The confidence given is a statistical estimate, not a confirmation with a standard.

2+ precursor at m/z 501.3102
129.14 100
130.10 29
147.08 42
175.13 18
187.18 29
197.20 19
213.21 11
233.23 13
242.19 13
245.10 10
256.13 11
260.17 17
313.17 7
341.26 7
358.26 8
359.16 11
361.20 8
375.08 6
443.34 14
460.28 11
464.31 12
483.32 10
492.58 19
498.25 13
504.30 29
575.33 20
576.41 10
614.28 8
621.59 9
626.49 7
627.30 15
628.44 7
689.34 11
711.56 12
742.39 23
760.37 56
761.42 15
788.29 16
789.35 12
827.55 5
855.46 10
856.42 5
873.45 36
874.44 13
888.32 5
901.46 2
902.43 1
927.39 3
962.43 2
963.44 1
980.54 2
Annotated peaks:
m/z 129.14: y1-H2O
m/z 147.08: y1
m/z 242.19: b2
m/z 260.17: y2
m/z 313.17: b3
m/z 492.58: precursor-H2O 2+
m/z 498.25: b5
m/z 504.30: y4
m/z 575.33: y5
m/z 576.41: y5 isotope
m/z 689.34: y6
m/z 742.39: b7
m/z 760.37: y7
m/z 761.42: y7 isotope
m/z 827.55: a8
m/z 855.46: b8
m/z 873.45: y8
m/z 874.44: y8 isotope
Top hit: KLANAPFIK, confident
Modifications: none; Formula: C48H80N12O11; Share of listed intensity explained: 57%; Precursor neutral mass: 1000.606 Da; Peptide ends: one end was not made by the enzyme; Order not shown by the fragments: P6-F7

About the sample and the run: Digestion: trypsin. Instrument and fragmentation method: Orbitrap Fusion, HCD. MS2 resolution: low (0.5 m/z tolerance).